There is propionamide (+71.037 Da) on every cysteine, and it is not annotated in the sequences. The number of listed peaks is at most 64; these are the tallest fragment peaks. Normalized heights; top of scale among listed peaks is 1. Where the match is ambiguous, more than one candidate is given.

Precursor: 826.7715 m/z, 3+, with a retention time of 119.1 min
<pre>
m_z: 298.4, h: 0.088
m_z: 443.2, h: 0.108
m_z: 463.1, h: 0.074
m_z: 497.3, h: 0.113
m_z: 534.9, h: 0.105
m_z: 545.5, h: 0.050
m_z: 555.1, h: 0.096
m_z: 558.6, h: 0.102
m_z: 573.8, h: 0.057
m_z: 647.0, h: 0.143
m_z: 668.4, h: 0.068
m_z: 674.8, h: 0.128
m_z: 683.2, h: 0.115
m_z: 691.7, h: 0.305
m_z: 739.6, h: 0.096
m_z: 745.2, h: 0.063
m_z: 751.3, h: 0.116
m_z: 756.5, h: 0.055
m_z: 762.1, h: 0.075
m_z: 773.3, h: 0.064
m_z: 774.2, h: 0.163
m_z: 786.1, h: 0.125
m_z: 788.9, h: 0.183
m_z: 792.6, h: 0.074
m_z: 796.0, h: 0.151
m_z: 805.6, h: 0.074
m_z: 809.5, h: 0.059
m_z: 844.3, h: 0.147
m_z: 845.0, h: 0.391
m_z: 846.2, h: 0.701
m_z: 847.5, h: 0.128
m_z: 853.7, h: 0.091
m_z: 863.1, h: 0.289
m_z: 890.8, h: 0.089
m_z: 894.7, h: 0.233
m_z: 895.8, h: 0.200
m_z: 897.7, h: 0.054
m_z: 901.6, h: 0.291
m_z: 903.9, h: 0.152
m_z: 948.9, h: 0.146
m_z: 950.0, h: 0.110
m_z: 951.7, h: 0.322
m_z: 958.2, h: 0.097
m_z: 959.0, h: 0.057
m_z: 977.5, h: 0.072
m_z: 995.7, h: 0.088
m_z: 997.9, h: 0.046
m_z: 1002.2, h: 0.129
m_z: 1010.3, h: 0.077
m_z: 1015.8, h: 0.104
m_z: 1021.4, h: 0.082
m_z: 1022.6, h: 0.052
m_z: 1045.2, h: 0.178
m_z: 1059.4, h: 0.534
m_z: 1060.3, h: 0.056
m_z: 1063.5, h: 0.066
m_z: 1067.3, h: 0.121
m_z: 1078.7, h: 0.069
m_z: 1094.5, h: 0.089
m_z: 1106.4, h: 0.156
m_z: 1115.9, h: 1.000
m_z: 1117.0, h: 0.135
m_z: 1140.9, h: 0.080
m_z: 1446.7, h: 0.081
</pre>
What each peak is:
443.2: y5
647.0: y13++
668.4: y20+++
691.7: b13-H2O++ or b6
792.6: y8
844.3: b16++
845.0: y17++
894.7: y18++
1059.4: y21++
1078.7: y11
1115.9: y22++
Proposed sequence: TM(+15.99)LDTLVPAVETLKSAYEGGAAPK (prob. 0.99)
Formula: C109H180N26O37S
Calculated mass: 2477.2723 Da
Intensity explained: 32%
Bond coverage: 9 of 23
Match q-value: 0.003
Measured neutral mass: 2477.293 Da

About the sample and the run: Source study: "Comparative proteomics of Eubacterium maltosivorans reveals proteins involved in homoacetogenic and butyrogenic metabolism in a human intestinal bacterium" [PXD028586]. Sample source (organism): Eubacterium maltosivorans. Eubacterium maltosivorans, a human intestinal acetogen, was grown on lactate plus acetate, on H2/CO2, or on glucose to find proteins involved in lactate use and in the Wood-Ljungdahl pathway. Cell proteomes from each growth condition (three biological replicates each) were compared. Recorded for this sample: material: cells; time: late exponential phase. The peptides come from proteins digested with trypsin. MS instrument: LTQ Orbitrap | fragmentation: CID. Low-resolution MS/MS; allow 0.5 m/z on fragment masses.